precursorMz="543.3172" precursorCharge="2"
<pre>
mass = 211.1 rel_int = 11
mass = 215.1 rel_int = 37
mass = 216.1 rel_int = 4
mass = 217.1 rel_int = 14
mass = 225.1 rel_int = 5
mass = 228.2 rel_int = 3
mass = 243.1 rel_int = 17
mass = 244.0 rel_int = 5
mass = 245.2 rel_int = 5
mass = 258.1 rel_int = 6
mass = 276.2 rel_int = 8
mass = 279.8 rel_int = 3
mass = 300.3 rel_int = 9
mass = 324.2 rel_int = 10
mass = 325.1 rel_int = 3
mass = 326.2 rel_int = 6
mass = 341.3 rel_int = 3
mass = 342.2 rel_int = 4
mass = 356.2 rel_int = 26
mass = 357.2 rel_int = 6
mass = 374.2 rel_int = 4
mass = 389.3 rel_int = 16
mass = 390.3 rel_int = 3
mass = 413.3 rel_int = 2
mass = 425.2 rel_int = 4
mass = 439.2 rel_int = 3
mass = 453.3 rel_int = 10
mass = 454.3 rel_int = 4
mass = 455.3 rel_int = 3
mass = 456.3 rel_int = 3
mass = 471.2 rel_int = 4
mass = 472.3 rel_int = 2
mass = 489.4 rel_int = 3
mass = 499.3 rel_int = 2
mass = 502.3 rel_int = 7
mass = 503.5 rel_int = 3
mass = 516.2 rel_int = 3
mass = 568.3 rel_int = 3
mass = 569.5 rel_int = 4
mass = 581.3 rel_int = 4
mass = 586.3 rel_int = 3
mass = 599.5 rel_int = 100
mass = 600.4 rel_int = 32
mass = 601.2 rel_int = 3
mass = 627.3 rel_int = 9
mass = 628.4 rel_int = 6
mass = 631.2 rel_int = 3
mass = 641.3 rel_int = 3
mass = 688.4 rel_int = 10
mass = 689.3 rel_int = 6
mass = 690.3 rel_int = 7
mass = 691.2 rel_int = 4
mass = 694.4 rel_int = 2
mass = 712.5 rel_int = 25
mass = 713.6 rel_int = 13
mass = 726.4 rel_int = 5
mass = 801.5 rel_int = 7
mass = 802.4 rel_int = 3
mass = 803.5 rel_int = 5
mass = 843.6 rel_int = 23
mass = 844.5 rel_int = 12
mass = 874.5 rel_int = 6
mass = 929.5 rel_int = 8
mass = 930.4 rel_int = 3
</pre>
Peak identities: y2 +EK at 276.2, y3 +L at 389.3, y4 +L at 502.3, y5 +P at 599.5, y5++ at 300.3, y6 +L at 712.5, y7 +M at 843.6, b2 +EL at 243.1, b3 +M at 374.2, y5-H2O at 581.3, y6-H2O at 694.4, b2-H2O at 225.1, b3-H2O at 356.2, a2 at 215.1, b3-H2O M+1 at 357.2, y3 M+1 at 390.3, y5 M+1 at 600.4, y6 M+1 at 713.6, y7 M+1 at 844.5
Best hit: ELMLPLLEK
Confidence: high, 99%
Calculated mass: 1084.6202 Da | Precursor error: -0.3 ppm | Intensity explained: 61% | Bonds covered: 6 of 8 | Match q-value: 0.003 | Precursor neutral mass: 1084.620 Da | Cleavage: one end was not made by the enzyme

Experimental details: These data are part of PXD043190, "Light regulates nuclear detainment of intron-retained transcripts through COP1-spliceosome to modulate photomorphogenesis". Organism(s): Arabidopsis thaliana. Sample details: genotype: DCS5 overexpression (YFP tag); treatment: immunoprecipitation bait DCS5 (YFP tag). Digestion: trypsin. Acquired on Orbitrap Fusion with HCD. The fragment scans are low resolution (about ±0.5 m/z).